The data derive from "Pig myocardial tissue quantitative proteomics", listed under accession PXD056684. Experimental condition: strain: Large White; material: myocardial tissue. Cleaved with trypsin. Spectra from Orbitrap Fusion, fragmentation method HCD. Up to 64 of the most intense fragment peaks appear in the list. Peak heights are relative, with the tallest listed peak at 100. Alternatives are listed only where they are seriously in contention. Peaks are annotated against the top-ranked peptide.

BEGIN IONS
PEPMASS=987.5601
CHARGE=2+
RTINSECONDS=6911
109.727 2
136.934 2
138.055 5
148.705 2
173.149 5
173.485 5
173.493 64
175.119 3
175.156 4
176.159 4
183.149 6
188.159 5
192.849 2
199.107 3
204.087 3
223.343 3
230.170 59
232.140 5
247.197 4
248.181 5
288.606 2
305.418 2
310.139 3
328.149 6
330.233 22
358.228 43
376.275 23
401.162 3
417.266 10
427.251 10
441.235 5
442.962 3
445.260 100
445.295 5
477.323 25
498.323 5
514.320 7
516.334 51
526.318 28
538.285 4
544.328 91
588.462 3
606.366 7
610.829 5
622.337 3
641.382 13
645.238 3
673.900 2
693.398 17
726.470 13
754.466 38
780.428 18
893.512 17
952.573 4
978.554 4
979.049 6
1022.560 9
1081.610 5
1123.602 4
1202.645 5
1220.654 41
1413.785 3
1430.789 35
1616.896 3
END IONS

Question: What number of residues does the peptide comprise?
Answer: Number of residues: 14.

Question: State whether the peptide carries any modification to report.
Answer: Yes, the peptide is modified: a TMT 6/10/11-plex tag on the N-terminus and a TMT 6/10/11-plex tag on K14.

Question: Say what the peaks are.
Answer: y1+ 376.275 | y2+ 477.323 | y3+ 606.366 | y4+ 693.398 | y5+ 780.428 | y6+ 893.512 | y7+ 1022.560 | y8+ 1123.602 | y9+ 1220.654 | y9++ 610.829 | y11+ 1430.789 | y13+ 1616.896 | b1+ 358.228 | b2+ 445.260 | b3+ 544.328 | b4+ 641.382 | b5+ 754.466 | b7+ 952.573 | b8+ 1081.610 | y9-H2O+ 1202.645 | b2-H2O+ 427.251 | b3-H2O+ 526.318 | a1+ 330.233 | a2+ 417.266 | a3+ 516.334 | a5+ 726.470 | prec-H2O++ 978.554 | prec-NH3++ 979.049 | PT internal 199.107 | PTE-H2O internal 310.139 | PTE internal 328.149 | LPTE internal 441.235 | PLPTE internal 538.285 | tag ion 230.170

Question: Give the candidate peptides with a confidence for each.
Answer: {"(tmt)-QSVPLPTELSSETK(tmt)": "99%"}